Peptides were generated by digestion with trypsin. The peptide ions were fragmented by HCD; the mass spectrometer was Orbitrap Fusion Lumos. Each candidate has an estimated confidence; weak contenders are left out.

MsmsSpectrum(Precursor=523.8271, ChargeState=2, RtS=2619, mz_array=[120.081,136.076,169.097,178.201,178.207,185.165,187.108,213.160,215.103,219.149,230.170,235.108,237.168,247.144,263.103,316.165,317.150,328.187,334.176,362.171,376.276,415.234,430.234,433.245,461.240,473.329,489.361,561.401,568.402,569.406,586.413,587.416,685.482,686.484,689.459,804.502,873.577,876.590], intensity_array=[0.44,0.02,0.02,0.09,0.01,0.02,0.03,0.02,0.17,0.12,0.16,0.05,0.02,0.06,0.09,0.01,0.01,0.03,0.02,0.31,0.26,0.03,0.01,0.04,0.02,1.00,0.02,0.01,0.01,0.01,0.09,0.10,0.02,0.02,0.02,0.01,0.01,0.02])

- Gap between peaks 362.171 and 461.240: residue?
  With a residue mass of 99.068, valine (V) matches the gap of 99.069.

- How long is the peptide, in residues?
  Peptide length = 7 residues.

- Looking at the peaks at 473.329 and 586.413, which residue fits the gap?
  The gap amounts to 113.084; the matching residue is leucine or isoleucine (L/I) at residue mass 113.084.

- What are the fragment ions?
  y1 +K[TMT6plex]	376.276
y2 +P	473.329
y3 +I	586.413
y4 +V	685.482
b2 +VD	215.103
b3 +F	362.171
b4 +V	461.240
y3-H2O	568.402
a2	187.108
a3	334.176
a4	433.245
internal VI-CO	185.165
internal VI	213.160
internal FV-CO	219.149
internal DF-CO	235.108
internal FV	247.144
internal DF	263.103
imm F	120.081
tag ion	230.170

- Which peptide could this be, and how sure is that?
  VDFVIPK[TMT6plex] (prob. 98%)

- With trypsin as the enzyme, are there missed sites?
  No, none.

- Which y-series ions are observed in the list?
  y1, y2, y3 and y4.

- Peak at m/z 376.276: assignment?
  m/z 376.276 is assigned as y1, that is, the last residue (K), charge 1+.